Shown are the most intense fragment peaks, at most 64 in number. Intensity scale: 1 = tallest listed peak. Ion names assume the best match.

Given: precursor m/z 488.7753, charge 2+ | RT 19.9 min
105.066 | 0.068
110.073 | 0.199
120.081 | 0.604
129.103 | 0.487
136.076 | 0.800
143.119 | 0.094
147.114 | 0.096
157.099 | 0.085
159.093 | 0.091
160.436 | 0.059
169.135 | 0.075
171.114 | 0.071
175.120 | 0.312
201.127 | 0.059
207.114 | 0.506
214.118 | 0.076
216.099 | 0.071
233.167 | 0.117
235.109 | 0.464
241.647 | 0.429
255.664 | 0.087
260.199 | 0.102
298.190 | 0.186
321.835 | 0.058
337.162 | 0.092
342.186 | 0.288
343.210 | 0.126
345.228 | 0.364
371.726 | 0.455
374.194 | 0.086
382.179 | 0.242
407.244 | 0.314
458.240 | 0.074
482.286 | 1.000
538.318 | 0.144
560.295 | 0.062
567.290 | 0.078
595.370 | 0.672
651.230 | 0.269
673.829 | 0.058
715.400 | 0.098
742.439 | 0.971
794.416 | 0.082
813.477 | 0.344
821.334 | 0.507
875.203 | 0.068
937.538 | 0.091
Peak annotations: 175.120 (y1), 345.228 (y3), 482.286 (y4), 241.647 (y4++), 595.370 (y5), 298.190 (y5++), 742.439 (y6), 371.726 (y6++), 813.477 (y7), 407.244 (y7++), 235.109 (b2), 382.179 (b3), 207.114 (a2), 143.119 (AV-CO internal), 171.114 (AV internal), 110.073 (Imm-H), 120.081 (Imm-F), 136.076 (Imm-Y)
Peptide call: YAFLHAVR - 99%
Formula: C47H69N13O10; Precursor error: +7.2 ppm; Explained intensity: 69%; Protein match: CDP-glycerol--poly(Glycerophosphate) glycerophosphotransferase (C3Y92_20500, A0A4P6HSG8); Residues: 41-48; Order not fixed by the main ion series: A6-V7

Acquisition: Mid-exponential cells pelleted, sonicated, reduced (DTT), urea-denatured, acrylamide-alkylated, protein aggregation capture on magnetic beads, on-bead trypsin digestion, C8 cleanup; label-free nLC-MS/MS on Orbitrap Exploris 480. Sample details: material: cells; genotype: wild type; treatment: electron donor: ethanol; dose: 20 mM; medium: sulfate basal medium with cobalt and vitamin B12; time: mid-exponential phase. Proteins were subjected to digestion with trypsin. The mass spectrometer used was Orbitrap Exploris 480, with HCD as the fragmentation method.